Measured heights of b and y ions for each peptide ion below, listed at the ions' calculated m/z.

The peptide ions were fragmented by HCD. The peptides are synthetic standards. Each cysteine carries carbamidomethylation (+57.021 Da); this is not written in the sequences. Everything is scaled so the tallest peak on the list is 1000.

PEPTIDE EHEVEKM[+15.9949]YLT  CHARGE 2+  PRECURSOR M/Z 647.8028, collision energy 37
* 120.066[130] (y1)
* 233.150[100] (y2)
* 267.109[1000] (b2)
* 396.151[490] (b3)
* 495.220[190] (b4)
* 624.262[160] (b5)
* 752.357[130] (b6)
* 800.386[60] (y6)

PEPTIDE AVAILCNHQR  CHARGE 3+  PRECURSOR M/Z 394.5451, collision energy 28
* 171.113[500] (b2)
* 175.119[110] (y1)
* 242.150[80] (b3)
* 277.643[20] (y4++)
* 303.178[190] (y2)
* 357.659[290] (y5++)
* 414.201[1000] (y6++)
* 440.236[150] (y3)
* 470.743[340] (y7++)
* 506.261[730] (y8++)
* 554.279[340] (y4)
* 555.795[30] (y9++)
* 714.310[710] (y5)
* 827.394[730] (y6)
* 940.478[20] (y7)

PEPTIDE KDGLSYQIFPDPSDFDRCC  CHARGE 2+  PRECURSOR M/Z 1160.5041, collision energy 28
* 244.129[43] (b2)
* 414.235[43] (b4)
* 495.180[109] (y3)
* 501.267[22] (b5)
* 664.330[65] (b6)
* 757.276[152] (y5)
* 792.389[109] (b7)
* 905.473[261] (b8)
* 991.468[22] (b17++)
* 1038.943[22] (y17++)
* 1052.541[304] (b9)
* 1056.387[1000] (y8)
* 1071.484[43] (b18++)
* 1171.414[43] (y9)
* 1264.621[413] (b11)
* 1268.467[457] (y10)
* 1415.536[304] (y11)
* 1528.620[109] (y12)
* 1563.733[22] (b14)
* 1656.678[43] (y13)
* 1819.741[22] (y14)
* 1906.773[22] (y15)

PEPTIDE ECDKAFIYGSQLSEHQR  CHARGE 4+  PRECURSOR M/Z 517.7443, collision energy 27
* 175.119[34] (y1)
* 303.178[69] (y2)
* 402.195[207] (y10+++)
* 440.236[69] (y3)
* 449.230[34] (y7++)
* 492.746[172] (y8++)
* 521.257[828] (y9++)
* 569.279[69] (y4)
* 593.632[34] (y15+++)
* 602.789[1000] (y10++)
* 656.311[207] (y5)
* 659.331[103] (y11++)
* 751.308[103] (b6)
* 769.395[103] (y6)
* 864.392[34] (b7)

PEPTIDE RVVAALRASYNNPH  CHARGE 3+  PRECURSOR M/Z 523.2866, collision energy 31
* 156.077[140] (y1)
* 253.130[400] (y2)
* 383.756[40] (b7++)
* 462.791[30] (b9++)
* 497.319[30] (b5)
* 544.322[60] (b10++)
* 601.344[290] (b11++)
* 658.365[1000] (b12++)
* 706.376[10] (y13++)
* 706.891[40] (b13++)
* 802.348[10] (y7)

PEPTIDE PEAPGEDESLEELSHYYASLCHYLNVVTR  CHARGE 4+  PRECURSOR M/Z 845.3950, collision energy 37
* 175.119[130] (y1)
* 227.103[1000] (b2)
* 276.167[50] (y2)
* 298.140[400] (b3)
* 375.235[90] (y3)
* 474.303[60] (y4)
* 501.280[70] (y8++)
* 581.295[40] (y9++)
* 588.346[230] (y5)
* 637.837[20] (y10++)
* 681.353[60] (y11++)
* 696.284[40] (b7)
* 699.351[20] (y17+++)
* 701.430[410] (y6)
* 716.872[50] (y12++)
* 798.404[80] (y13++)
* 825.326[40] (b8)
* 864.494[450] (y7)
* 879.935[90] (y14++)
* 948.465[90] (y15++)
* 991.981[60] (y16++)
* 1001.553[280] (y8)
* 1025.442[30] (b10)
* 1027.813[30] (y26+++)
* 1048.523[50] (y17++)
* 1113.044[40] (y18++)
* 1161.583[260] (y9)
* 1177.565[60] (y19++)
* 1234.107[20] (y20++)
* 1274.667[90] (y10)
* 1277.623[70] (y21++)
* 1361.699[200] (y11)
* 1432.737[180] (y12)
* 1492.690[40] (y25++)
* 1595.800[170] (y13)
* 1620.702[20] (b15)
* 1758.863[90] (y14)
* 1895.922[30] (y15)
* 1982.954[20] (y16)

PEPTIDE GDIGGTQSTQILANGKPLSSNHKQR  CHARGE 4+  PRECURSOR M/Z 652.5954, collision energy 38
* 173.056[40] (b2)
* 175.119[130] (y1)
* 228.130[30] (y5+++)
* 303.178[60] (y2)
* 343.161[30] (b4)
* 356.197[20] (y9+++)
* 400.183[20] (b5)
* 428.723[40] (y7++)
* 431.272[70] (y3)
* 485.265[30] (y8++)
* 533.791[240] (y9++)
* 568.331[50] (y4)
* 597.839[30] (y10++)
* 626.349[70] (y11++)
* 682.374[40] (y5)
* 683.371[110] (y12++)
* 718.889[130] (y13++)
* 769.406[80] (y6)
* 775.432[170] (y14++)
* 831.974[90] (y15++)
* 856.438[170] (y7)
* 896.003[50] (y16++)
* 946.527[60] (y17++)
* 969.522[60] (y8)
* 990.043[90] (y18++)
* 1066.575[1000] (y9)
* 1194.670[30] (y10)
* 1251.692[60] (y11)
* 1365.735[30] (y12)
* 1436.772[70] (y13)
* 1549.856[30] (y14)

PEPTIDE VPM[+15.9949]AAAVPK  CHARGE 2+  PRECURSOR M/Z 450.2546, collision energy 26
* 147.113[10] (y1)
* 197.128[30] (b2)
* 244.166[160] (y2)
* 352.194[20] (y7++)
* 400.720[1000] (y8++)
* 485.308[10] (y5)
* 556.345[40] (y6)
* 557.275[90] (b6)
* 656.344[40] (b7)
* 703.381[50] (y7)
* 800.433[30] (y8)